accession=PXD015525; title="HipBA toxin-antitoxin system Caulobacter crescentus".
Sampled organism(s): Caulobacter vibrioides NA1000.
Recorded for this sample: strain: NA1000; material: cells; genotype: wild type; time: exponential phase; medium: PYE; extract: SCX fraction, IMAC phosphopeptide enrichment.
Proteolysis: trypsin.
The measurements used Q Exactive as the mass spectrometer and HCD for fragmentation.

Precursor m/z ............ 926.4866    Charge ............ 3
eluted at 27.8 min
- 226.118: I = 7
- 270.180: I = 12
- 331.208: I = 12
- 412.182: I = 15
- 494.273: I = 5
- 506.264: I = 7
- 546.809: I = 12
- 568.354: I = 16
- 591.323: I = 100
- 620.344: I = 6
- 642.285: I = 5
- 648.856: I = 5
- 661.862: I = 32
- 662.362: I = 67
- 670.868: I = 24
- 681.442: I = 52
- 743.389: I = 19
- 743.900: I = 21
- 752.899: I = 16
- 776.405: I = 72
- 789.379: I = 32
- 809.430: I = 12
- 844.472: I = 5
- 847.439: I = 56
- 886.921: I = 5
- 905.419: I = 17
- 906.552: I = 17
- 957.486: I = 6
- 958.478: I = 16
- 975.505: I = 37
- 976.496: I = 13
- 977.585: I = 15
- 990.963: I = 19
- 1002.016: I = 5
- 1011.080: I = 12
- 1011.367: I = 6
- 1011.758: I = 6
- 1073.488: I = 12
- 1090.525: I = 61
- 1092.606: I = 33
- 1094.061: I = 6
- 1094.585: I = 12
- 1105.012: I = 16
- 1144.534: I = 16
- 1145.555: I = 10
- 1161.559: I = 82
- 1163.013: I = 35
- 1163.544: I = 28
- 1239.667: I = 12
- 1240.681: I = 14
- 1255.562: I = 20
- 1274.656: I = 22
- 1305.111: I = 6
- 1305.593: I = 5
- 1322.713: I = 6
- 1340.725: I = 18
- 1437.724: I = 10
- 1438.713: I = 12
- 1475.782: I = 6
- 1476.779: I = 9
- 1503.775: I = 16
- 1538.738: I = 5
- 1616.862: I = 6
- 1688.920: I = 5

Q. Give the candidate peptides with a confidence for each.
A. ALVQRLPQADFTYLADQANAPYGVR
Est. probability: 99%

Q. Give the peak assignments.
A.
* 331.208 = y3
* 494.273 = y4
* 591.323 = y5
* 662.362 = y6
* 776.405 = y7
* 847.439 = y8
* 975.505 = y9
* 1090.525 = y10
* 1161.559 = y11
* 1274.656 = y12
* 1437.724 = y13
* 1538.738 = y14
* 568.354 = b5
* 681.442 = b6
* 906.552 = b8
* 977.585 = b9
* 1092.606 = b10
* 546.809 = b10^2+
* 1239.667 = b11
* 620.344 = b11^2+
* 1340.725 = b12
* 670.868 = b12^2+
* 1503.775 = b13
* 1616.862 = b14
* 844.472 = b15^2+
* 1094.061 = b20^2+
* 958.478 = y9-17
* 1073.488 = y10-17
* 1144.534 = y11-17
* 1322.713 = b12-18
* 661.862 = b12-18^2+
* 743.389 = b13-18^2+
* 957.486 = b17-17^2+
* 226.118 = internal PQ
* 412.182 = internal PQAD
* 1240.681 = b11 M+1

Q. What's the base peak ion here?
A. You are looking at y5 at m/z 591.323, which corresponds to the last 5 residues (PYGVR), charge 1+.